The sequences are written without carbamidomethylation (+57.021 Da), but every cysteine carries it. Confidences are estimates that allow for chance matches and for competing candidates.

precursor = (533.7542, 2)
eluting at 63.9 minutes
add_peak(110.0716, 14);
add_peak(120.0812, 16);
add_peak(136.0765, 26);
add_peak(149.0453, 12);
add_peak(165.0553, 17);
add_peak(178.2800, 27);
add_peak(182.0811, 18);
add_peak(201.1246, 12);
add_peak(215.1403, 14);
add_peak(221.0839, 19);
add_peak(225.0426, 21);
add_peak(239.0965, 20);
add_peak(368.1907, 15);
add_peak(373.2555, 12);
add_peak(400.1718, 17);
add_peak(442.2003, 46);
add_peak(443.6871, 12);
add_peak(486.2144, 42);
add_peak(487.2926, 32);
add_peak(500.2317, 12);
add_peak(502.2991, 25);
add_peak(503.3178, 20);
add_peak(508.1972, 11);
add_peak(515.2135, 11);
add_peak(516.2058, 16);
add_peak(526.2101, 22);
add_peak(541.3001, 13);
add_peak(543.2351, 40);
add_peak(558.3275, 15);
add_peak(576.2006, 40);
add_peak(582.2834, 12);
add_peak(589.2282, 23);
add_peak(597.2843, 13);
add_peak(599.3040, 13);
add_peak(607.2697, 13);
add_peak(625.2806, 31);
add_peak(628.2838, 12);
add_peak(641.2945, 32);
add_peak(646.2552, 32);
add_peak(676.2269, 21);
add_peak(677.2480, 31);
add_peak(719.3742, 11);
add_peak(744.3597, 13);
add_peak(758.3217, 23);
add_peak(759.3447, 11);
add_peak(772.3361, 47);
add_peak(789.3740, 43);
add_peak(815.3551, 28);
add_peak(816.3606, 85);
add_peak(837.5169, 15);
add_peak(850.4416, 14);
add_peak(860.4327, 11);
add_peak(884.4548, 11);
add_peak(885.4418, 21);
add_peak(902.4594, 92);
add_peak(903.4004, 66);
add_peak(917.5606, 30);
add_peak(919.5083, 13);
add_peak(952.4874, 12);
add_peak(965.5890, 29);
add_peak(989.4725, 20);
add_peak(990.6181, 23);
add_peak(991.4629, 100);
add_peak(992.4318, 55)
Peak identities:
182.0811	y1 +Y
541.3001	y4 +VFL
368.1907	y6(2+) +HG
719.3742	z6
526.2101	b5
625.2806	b6 +V
772.3361	b7 +F
885.4418	b8 +L
486.2144	c4
543.2351	c5 +G
789.3740	c7 +VF
902.4594	c8 +L
508.1972	b5-H2O
607.2697	b6-H2O
641.2945	c6-H
597.2843	a6
110.0716	immonium H
120.0812	immonium F
136.0765	immonium Y
Rank 1: EAMHGVFLY
Estimated confidence: 98%
Other contenders: n/a
PTMs: none; Calculated monoisotopic mass: 1065.4954 Da; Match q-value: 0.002; Protein match: Methionine synthase (MTR, Q99707); Residues: 592-600; Neutral mass: 1065.494 Da

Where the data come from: organism=Homo sapiens. Sample preparation did not include digestion with a protease. The instrument was Orbitrap Fusion Lumos, and the fragmentation method was EThcD.